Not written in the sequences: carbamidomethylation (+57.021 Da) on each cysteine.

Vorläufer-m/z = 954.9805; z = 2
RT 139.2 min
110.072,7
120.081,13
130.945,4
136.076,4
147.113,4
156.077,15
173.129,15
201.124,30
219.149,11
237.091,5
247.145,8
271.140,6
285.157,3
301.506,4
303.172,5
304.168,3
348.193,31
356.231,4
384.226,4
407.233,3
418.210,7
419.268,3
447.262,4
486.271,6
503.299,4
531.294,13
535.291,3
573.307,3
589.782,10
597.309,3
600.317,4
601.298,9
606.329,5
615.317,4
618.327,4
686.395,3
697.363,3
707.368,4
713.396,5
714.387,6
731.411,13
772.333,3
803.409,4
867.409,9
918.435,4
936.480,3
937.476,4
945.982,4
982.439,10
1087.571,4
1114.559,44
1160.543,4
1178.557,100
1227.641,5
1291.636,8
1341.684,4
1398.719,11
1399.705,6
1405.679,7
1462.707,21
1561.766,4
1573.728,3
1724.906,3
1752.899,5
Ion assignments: 147.113 (y1 +K), 407.233 (y3 +M[Oxidation]L), 535.291 (y4 +Q), 606.329 (y5 +A), 867.409 (y7 +CT), 982.439 (y8 +D), 1178.557 (y10 +PV), 589.782 (y10 2+), 1291.636 (y11 +L), 1405.679 (y12 +N), 1462.707 (y13 +G), 1561.766 (y14 +V), 201.124 (b2 +TV), 348.193 (b3 +F), 447.262 (b4 +V), 618.327 (b6 +GN), 731.411 (b7 +L), 803.409 (y7-CH4SO), 918.435 (y8-CH4SO), 1114.559 (y10-CH4SO), 1160.543 (y10-H2O), 1227.641 (y11-CH4SO), 1341.684 (y12-CH4SO), 486.271 (b5-H2O), 600.317 (b6-H2O), 601.298 (b6-NH3), 713.396 (b7-H2O), 714.387 (b7-NH3), 173.129 (a2), 419.268 (a4), 945.982 (prec-H2O 2+), 219.149 (internal VF-CO), 247.145 (internal VF), 271.140 (internal VGN), 285.157 (internal GNL), 304.168 (internal FVG), 384.226 (internal VGNL), 418.210 (internal FVGN), 120.081 (imm(F))
Peptide call: TVFVGNLPVDCTAQM[Oxidation]LK (prob. 99%)
Theoretical neutral mass: 1907.9485 Da | Backbone bonds with an ion: 12 of 16 | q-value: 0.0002

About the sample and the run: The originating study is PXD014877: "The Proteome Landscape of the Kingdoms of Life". The sample: organism: Gallus gallus; fraction: high-pH fraction 7. Peptides were generated by digestion with trypsin. The mass spectrometer used was Q Exactive, with HCD as the fragmentation method.